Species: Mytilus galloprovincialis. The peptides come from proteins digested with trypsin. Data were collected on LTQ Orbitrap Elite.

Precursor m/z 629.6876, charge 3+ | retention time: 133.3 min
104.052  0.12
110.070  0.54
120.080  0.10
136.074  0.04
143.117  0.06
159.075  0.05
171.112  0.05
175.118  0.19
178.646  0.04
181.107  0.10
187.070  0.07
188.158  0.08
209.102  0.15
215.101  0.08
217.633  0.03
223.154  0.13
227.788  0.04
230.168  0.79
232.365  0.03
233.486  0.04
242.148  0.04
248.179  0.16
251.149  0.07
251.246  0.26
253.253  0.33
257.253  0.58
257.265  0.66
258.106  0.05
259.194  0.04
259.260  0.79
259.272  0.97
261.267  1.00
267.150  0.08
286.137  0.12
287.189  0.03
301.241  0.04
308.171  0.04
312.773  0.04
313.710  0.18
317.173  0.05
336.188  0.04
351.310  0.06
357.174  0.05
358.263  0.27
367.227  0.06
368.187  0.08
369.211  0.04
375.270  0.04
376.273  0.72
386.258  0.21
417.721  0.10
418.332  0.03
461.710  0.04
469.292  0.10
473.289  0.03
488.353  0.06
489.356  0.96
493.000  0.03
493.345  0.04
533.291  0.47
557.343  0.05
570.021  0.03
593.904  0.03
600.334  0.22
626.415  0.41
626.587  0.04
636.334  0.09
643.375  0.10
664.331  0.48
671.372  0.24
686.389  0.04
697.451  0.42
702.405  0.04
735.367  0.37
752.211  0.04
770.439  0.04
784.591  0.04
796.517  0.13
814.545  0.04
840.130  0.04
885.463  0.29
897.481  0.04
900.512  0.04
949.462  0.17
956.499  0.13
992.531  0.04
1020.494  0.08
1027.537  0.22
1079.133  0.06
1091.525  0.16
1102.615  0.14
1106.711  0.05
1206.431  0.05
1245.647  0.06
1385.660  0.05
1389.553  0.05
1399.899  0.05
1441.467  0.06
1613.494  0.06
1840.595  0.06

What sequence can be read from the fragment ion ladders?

The precursor ion at m/z 629.6876 carries charge 3+, so its neutral mass is 1886.041 Da.

The y ions, taken from the C-terminus, build up from water plus a proton (19.018):
y1 376.273: +357.255 = K(+229.16)
y2 489.356: +113.083 = L/I
y3 626.415: +137.059 = H
y4 697.451: +71.036 = A
y5 796.517: +99.066 = V
Whole peptide (MH+) minus the last y ion: 1090.53 = a gap of unknown composition

With a proton (1.007) as the starting point, the b ladder from the N-terminus reads:
b1 287.189: +286.182 = G with the terminal +229.16
b2 386.258: +99.069 = V
b3 533.291: +147.033 = M(+15.99)
b4 664.331: +131.040 = M
b5 735.367: +71.036 = A
b7 949.462: +214.095 = possibly D + V
b8 1020.494: +71.032 = A
b9 1091.525: +71.031 = A

These steps get as far as (+229.16)-GVM(+15.99)MA[gap 214.095]AAVAHLK(+229.16), leaving the gaps open. Read L as L or I.

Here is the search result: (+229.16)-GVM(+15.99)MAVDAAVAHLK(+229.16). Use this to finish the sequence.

214.095 Da is VD, whose residues add up to 214.095.
Whole peptide: calculated 1886.052 Da, measured 1886.041.

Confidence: confident
Fragment matches:
| m/z | ion |
|---|---|
| 104.052 | immonium M |
| 110.070 | immonium H |
| 230.168 | cleaved tag |
| 242.148 | int AAV |
| 258.106 | int DAA |
| 259.194 | a1 |
| 286.137 | int AVD |
| 287.189 | b1 |
| 308.171 | int VAH |
| 313.710 | y3++ |
| 357.174 | int AVDA |
| 358.263 | a2 |
| 376.273 | y1 |
| 386.258 | b2 |
| 469.292 | b3-CH4SO |
| 489.356 | y2 |
| 533.291 | b3 |
| 600.334 | b4-CH4SO |
| 626.415 | y3 |
| 636.334 | a4 |
| 664.331 | b4 |
| 671.372 | b5-CH4SO |
| 697.451 | y4 |
| 735.367 | b5 |
| 770.439 | b6-CH4SO |
| 796.517 | y5 |
| 885.463 | b7-CH4SO |
| 949.462 | b7 |
| 956.499 | b8-CH4SO |
| 1020.494 | b8 |
| 1027.537 | b9-CH4SO |
| 1091.525 | b9 |